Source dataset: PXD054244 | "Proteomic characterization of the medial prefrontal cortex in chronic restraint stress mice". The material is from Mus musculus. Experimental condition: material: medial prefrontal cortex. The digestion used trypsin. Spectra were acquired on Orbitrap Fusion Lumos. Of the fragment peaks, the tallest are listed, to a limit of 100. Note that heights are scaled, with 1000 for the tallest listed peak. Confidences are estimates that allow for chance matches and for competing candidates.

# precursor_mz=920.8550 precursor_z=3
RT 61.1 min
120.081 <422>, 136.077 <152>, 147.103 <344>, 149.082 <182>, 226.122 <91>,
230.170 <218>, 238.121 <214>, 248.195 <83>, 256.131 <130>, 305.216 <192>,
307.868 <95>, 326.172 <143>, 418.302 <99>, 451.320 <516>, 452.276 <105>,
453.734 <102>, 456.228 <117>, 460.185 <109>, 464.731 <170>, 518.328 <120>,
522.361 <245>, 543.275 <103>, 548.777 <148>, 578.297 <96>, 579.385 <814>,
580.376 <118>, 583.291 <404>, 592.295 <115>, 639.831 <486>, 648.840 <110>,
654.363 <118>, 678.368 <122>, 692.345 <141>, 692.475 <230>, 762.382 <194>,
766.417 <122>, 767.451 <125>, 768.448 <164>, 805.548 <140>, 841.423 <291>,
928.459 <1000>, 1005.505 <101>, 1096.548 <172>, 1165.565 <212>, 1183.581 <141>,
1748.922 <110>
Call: [+304.2071]-NVC[+57.0215]YSPASISSALAMVLLGAK[+304.2071]
Match confidence: 99%
Modifications: a TMTpro tag on the N-terminus, carbamidomethylation on C3 and a TMTpro tag on K21 | Chemical formula: C110[13C]14H208N26[15N]4O35S2 | Monoisotopic mass: 2759.5211 Da | Mass error: +8.0 ppm | Intensity explained: 49% | Backbone bonds with an ion: 11 of 20 | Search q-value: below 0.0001 | From protein: Leukocyte elastase inhibitor (Serpinb9, O08797) | Precursor neutral mass: 2759.543 Da
Fragment assignments: 136.077 = immonium Y; 238.121 = internal SPA-H2O; 256.131 = internal SPA; 305.216 = whole tag; 451.320 = y1+; 518.328 = b2+; 522.361 = y2+; 579.385 = y3+; 678.368 = b3+; 692.475 = y4+; 805.548 = y5+; 841.423 = b4+; 928.459 = b5+; 1096.548 = b7+; 1165.565 = b8-H2O+; 1183.581 = b8+